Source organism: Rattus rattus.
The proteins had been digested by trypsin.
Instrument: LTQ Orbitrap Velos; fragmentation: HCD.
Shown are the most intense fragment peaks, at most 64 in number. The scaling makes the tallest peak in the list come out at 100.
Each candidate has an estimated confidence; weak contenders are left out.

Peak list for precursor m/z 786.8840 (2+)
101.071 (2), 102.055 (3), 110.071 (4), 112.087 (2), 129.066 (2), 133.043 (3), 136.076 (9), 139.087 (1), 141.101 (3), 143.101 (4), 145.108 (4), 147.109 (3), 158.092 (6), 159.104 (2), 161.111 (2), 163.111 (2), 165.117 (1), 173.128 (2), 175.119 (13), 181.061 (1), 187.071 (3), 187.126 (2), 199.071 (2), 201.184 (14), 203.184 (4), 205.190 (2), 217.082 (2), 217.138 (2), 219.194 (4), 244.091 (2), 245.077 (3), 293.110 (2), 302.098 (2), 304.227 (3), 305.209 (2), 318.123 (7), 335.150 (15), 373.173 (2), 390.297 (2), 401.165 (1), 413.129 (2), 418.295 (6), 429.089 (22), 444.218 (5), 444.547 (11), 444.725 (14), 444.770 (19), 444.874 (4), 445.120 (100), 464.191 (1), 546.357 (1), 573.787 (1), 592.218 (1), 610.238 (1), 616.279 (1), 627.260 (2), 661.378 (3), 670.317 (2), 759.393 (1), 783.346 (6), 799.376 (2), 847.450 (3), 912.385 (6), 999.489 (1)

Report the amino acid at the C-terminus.
Residue: arginine (R).

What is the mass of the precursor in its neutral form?
Taking the proton mass 1.00728 off the m/z and then multiplying by 2 gives 1571.753 Da.

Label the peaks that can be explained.
335.150 [y2] | 175.119 [y1] | 136.076 [immonium Y] | 318.123 [y2-NH3] | 418.295 [b1] | 158.092 [y1-NH3] | 783.346 [y6] | 912.385 [y7] | 661.378 [b3] | 102.055 [immonium E] | 133.043 [immonium C(cam)] | 847.450 [b5] | 627.260 [y4] | 302.098 [internal DEG] | 112.087 [immonium R-NH3] | 101.071 [immonium Q] | 390.297 [a1] | 305.209 [cleaved tag] | 610.238 [y4-NH3] | 464.191 [y3] | 546.357 [b2] | 401.165 [internal DEGV]

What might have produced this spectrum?
* (itraq8)-LQDEGVYEC(cam)R - 99%

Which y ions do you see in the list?
y1, y2, y3, y4, y6 and y7.

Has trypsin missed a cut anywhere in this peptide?
Zero missed sites.